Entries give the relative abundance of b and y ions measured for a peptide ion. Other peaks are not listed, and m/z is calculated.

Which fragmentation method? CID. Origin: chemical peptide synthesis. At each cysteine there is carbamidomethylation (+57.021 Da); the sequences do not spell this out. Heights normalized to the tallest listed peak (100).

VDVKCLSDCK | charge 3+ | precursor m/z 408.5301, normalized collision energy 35
- 215.103[18] b2
- 255.105[2] y4++
- 307.143[18] y2
- 314.171[2] b3
- 358.194[3] b6++
- 391.662[1] y6++
- 401.710[2] b7++
- 422.170[6] y3
- 455.710[7] y7++
- 459.223[8] b8++
- 505.244[100] y8++
- 509.202[15] y4
- 562.757[91] y9++
- 602.297[2] b5
- 622.286[1] y5
- 715.381[2] b6
- 782.317[2] y6

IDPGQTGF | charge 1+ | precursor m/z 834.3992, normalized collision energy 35
- 511.251[8] b5
- 606.288[100] y6
- 612.299[7] b6
- 669.320[8] b7
- 721.315[1] y7

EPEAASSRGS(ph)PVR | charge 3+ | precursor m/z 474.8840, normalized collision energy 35
- 175.119[2] y1
- 227.103[5] b2
- 371.240[4] y3
- 414.696[4] b8++
- 427.182[1] b4
- 443.207[34] b9++
- 463.216[100] y8++
- 498.735[70] y9++
- 534.253[22] y10++
- 595.260[1] y5
- 598.775[15] y11++
- 624.766[2] b12++
- 647.301[3] y12++
- 672.284[2] b7

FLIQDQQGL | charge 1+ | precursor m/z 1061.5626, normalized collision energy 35
- 374.244[3] b3
- 445.241[5] y4
- 502.302[14] b4
- 560.267[14] y5
- 617.329[26] b5
- 688.326[34] y6
- 745.388[48] b6
- 801.410[41] y7
- 873.446[100] b7
- 914.494[2] y8
- 930.468[40] b8

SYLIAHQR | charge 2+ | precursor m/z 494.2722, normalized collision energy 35
- 175.119[5] y1
- 251.103[44] b2
- 256.140[3] y4++
- 303.178[22] y2
- 312.682[11] y5++
- 343.187[1] b6++
- 364.187[65] b3
- 369.224[63] y6++
- 407.216[4] b7++
- 440.236[47] y3
- 450.756[14] y7++
- 477.271[26] b4
- 511.274[100] y4
- 548.308[6] b5
- 624.358[77] y5
- 685.367[15] b6
- 737.442[38] y6
- 813.425[5] b7
- 900.505[1] y7